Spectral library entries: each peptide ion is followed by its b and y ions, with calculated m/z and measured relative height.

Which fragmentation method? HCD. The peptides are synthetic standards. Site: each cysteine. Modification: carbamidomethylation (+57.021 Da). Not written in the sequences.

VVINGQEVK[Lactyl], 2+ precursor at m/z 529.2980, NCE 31
199.144	63	b2
219.134	2	y1
318.202	1	y2
373.688	1	y6^2+
426.271	3	b4
430.230	1	y7^2+
447.245	1	y3
483.293	1	b5
575.304	10	y4
611.351	1	b6
632.325	98	y5
839.462	1	b8
859.452	100	y7
958.520	16	y8

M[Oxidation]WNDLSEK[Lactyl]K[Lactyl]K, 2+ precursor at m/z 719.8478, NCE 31
147.113	48	y1
334.122	56	b2
347.229	51	y2
382.213	1	y5^2+
448.165	22	b3
547.345	37	y3
563.192	28	b4
646.330	1	y9^2+
646.795	2	b9^2+
676.276	10	b5
676.388	37	y4
763.308	3	b6
763.420	100	y5
876.504	34	y6
892.351	2	b7
991.531	58	y7
1092.467	1	b8
1105.573	74	y8
1291.653	5	y9

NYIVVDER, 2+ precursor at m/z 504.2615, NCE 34
175.119	65	y1
278.114	40	b2
304.162	100	y2
391.198	30	b3
419.188	11	y3
518.257	31	y4
617.325	100	y5
730.409	94	y6

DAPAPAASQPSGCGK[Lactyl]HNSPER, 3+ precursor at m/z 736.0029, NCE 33
175.119	25	y1
187.071	18	b2
284.124	100	b3
304.162	1	y2
355.161	28	b4
370.178	11	y6^2+
401.214	32	y3
452.214	2	b5
470.236	3	y7^2+
488.246	29	y4
498.746	2	y8^2+
523.251	2	b6
594.288	2	b7
602.289	38	y5
607.273	5	y10^2+
734.330	1	b15^2+
739.348	43	y6
903.397	2	b18^2+
939.464	8	y7
996.486	23	y8
1210.516	1	b13
1213.538	11	y10

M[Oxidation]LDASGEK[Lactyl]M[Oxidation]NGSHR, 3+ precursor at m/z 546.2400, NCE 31
175.119	70	y1
200.109	2	y3^2+
228.619	3	y4^2+
261.127	50	b2
285.641	1	y5^2+
312.178	32	y2
359.158	16	y6^2+
376.154	26	b3
399.210	41	y3
447.191	24	b4
456.231	48	y4
459.217	33	y7^2+
523.738	9	y8^2+
534.223	12	b5
552.249	40	y9^2+
570.274	82	y5
591.244	3	b6
595.765	85	y10^2+
631.283	39	y11^2+
688.797	100	y12^2+
717.310	60	y6
720.287	5	b7
745.339	9	y13^2+
917.426	32	y7
1046.468	3	y8
1103.490	10	y9
1190.522	1	y10

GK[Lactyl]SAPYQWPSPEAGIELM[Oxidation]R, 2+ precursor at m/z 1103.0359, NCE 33
175.119	31	y1
258.145	46	b2
345.177	19	b3
1031.519	20	y9
1118.551	9	y10
1215.604	100	y11
1401.683	23	y12
1789.858	9	y15

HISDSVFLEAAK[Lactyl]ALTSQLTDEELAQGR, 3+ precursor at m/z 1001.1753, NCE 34
175.119	19	y1
232.140	39	y2
251.150	25	b2
338.182	5	b3
360.199	45	y3
393.693	8	b7^2+
431.236	54	y4
450.235	19	b8^2+
453.209	9	b4
514.756	24	b9^2+
540.241	7	b5
544.320	41	y5
550.275	14	b10^2+
585.793	7	b11^2+
639.310	30	b6
673.363	19	y6
685.851	6	b12^2+
786.378	54	b7
802.405	60	y7
899.462	39	b8
917.432	42	y8
1018.480	100	y9
1028.505	46	b9
1099.542	38	b10
1100.560	26	b20^2+
1131.564	68	y10
1170.579	88	b11
1259.623	30	y11
1346.655	64	y12
1370.695	21	b12
1441.732	26	b13
1447.702	52	y13
1554.816	15	b14
1560.786	22	y14
1631.823	20	y15

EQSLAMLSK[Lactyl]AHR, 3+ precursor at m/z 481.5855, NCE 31
175.119	95	y1
192.111	3	y3^2+
258.108	28	b2
292.169	12	y4^2+
312.178	31	y2
335.685	29	y5^2+
383.215	77	y3
392.227	49	y6^2+
457.747	30	y7^2+
493.266	58	y8^2+
530.771	2	b9^2+
549.808	24	y9^2+
583.331	27	y4
593.324	30	y10^2+
660.302	9	b6
670.363	100	y5
783.447	81	y6
914.488	24	y7
985.525	25	y8

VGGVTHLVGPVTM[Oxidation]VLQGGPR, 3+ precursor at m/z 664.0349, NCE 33
157.097	5	b2
175.119	46	y1
214.119	7	b3
272.172	6	y2
276.150	6	b6^2+
329.193	9	y3
386.215	56	y4
459.264	9	b10^2+
514.273	63	y5
551.294	13	b6
559.322	11	b12^2+
627.357	100	y6
632.840	7	b13^2+
664.378	42	b7
726.426	64	y7
763.446	49	b8
820.468	50	b9
873.461	26	y8
917.504	8	y18^2+
917.520	8	b10
974.509	21	y9
1016.589	28	b11
1264.672	6	b13